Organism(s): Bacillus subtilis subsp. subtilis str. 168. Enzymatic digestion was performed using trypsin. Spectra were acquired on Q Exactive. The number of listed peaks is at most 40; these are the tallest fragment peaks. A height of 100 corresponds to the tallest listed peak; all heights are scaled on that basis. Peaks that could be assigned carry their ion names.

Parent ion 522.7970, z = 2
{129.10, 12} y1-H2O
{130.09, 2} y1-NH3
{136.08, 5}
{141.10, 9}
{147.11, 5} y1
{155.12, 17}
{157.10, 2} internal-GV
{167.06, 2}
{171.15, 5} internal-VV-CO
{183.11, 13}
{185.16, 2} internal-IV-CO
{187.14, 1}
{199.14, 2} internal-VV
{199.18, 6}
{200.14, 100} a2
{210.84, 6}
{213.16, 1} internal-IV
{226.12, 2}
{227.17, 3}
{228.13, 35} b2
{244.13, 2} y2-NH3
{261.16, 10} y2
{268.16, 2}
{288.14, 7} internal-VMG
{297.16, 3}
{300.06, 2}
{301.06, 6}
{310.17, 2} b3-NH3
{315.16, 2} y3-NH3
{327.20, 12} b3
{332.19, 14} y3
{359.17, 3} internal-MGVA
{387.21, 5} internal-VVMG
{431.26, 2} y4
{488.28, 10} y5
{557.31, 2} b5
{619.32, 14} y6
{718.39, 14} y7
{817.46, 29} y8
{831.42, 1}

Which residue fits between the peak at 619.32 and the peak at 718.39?
Between the peaks lies a gap of 99.07, matching valine (V), for which the residue mass is 99.07.

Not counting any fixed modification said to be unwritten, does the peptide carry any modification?
No, none to report.

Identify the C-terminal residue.
That is lysine (K).

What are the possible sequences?
NIVVMGVANK
Match probability: 0.99
Other candidates: none close

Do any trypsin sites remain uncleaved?
No missed sites.

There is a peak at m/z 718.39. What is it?
The signal at m/z 718.39 corresponds to y7, namely the last 7 residues (VMGVANK), charge 1+.